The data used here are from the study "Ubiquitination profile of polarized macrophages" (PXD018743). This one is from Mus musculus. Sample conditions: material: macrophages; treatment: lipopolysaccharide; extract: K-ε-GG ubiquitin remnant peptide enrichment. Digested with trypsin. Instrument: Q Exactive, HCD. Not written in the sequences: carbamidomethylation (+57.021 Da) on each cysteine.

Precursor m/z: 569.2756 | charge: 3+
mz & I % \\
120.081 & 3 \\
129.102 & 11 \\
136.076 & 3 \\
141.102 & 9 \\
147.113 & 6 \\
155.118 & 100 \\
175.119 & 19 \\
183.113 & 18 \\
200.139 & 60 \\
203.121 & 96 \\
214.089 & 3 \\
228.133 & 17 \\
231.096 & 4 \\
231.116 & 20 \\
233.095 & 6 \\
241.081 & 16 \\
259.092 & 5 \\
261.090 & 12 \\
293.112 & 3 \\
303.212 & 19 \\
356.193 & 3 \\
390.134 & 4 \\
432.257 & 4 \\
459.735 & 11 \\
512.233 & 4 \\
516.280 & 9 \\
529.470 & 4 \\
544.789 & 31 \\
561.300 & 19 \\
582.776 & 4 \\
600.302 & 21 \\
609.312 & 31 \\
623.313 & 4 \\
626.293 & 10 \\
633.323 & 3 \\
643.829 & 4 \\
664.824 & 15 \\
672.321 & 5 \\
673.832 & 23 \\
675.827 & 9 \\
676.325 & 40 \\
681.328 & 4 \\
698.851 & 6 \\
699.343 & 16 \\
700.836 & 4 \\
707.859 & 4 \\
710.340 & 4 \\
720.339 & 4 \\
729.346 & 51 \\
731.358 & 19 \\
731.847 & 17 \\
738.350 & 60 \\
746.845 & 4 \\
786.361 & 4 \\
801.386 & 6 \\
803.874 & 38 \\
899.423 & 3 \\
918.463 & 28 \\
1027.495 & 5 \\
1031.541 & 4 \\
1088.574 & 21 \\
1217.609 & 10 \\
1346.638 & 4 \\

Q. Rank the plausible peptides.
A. {"VMEEEGLK[GG]DEEKR": 0.99}

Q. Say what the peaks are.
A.
175.12 → y1
303.21 → y2
432.26 → y3
561.30 → y4
676.33 → y5
918.46 → y6
459.74 → y6^2
1031.54 → y7
516.28 → y7^2
1088.57 → y8
544.79 → y8^2
1217.61 → y9
609.31 → y9^2
1346.64 → y10
673.83 → y10^2
738.35 → y11^2
803.87 → y12^2
231.12 → b2
600.30 → y9-18^2
664.82 → y10-18^2
729.35 → y11-18^2
203.12 → a2
231.10 → int EE-28
233.10 → int ME-28
241.08 → int EE-18
259.09 → int EE
261.09 → int ME
390.13 → int MEE

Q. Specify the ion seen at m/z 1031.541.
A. Peak at m/z 1031.541, assigned y7: the last 7 residues (LKDEEKR), charge 1+.

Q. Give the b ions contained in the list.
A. b2.

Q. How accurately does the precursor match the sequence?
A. The expected m/z is 569.2736, making the error +3.6 ppm.

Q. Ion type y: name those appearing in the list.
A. y1, y2, y3, y4, y5, y6, y7, y8, y9, y10, y11 and y12.